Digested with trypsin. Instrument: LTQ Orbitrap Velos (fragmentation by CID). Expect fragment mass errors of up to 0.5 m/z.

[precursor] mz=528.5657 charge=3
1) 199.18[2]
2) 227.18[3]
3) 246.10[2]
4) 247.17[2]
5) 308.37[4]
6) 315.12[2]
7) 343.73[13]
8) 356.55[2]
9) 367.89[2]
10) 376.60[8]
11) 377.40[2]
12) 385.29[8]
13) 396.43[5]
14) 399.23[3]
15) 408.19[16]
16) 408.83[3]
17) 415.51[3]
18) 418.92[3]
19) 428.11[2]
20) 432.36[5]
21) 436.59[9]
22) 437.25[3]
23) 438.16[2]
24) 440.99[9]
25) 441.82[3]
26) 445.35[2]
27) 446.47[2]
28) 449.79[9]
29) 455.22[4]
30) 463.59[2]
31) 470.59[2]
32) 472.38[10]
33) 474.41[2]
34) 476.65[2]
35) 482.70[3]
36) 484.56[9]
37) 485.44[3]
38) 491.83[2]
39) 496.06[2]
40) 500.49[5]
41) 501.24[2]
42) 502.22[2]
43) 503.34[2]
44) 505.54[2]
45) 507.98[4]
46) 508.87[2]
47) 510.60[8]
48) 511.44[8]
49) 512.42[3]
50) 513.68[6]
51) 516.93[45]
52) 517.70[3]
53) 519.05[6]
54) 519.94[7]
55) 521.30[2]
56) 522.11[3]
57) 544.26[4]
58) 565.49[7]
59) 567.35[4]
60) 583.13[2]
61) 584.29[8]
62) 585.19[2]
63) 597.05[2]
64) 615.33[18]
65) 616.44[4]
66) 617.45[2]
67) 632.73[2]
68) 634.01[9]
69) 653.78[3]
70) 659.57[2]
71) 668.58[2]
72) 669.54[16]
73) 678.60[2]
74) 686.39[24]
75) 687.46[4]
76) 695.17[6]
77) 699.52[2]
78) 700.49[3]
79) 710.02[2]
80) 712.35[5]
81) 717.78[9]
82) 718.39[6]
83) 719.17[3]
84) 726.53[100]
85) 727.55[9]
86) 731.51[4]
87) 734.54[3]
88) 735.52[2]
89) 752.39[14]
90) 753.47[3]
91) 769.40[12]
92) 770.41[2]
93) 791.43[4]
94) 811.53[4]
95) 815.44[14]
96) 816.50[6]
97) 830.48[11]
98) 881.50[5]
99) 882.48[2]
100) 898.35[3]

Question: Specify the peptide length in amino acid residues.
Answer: 14 residues in total.

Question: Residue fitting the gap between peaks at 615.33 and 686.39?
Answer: A difference of 71.06 is observed; it matches alanine (A), residue mass 71.04.

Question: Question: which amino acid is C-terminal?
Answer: Asparagine [N].

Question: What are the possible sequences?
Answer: [Gln->pyro-Glu]-QRFEAAEGQEHANN, firm, 99%

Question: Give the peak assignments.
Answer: {"b6^2": 343.73, "y7^2": 385.29, "b7^2": 408.19, "b8^2": 436.59, "y8^2": 449.79, "y4": 455.22, "b4": 544.26, "y5": 584.29, "y5 isotope": 585.19, "b5": 615.33, "b5 isotope": 616.44, "b11^2": 634.01, "b12^2": 669.54, "b6": 686.39, "b6 isotope": 687.46, "y6": 712.35, "b13^2": 726.53, "y7-NH3": 752.39, "y7-NH3 isotope": 753.47, "y7": 769.40, "y7 isotope": 770.41, "b7": 815.44, "b7 isotope": 816.50, "y8": 898.35}

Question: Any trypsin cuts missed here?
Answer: 1, after R2.

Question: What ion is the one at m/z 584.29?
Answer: At m/z 584.29: y5, corresponding to the last 5 residues (EHANN), charge 1+.

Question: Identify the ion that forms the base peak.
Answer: The ion observed at m/z 726.53 is b13^2. It represents the first 13 residues (QRFEAAEGQEHAN), charge 2+.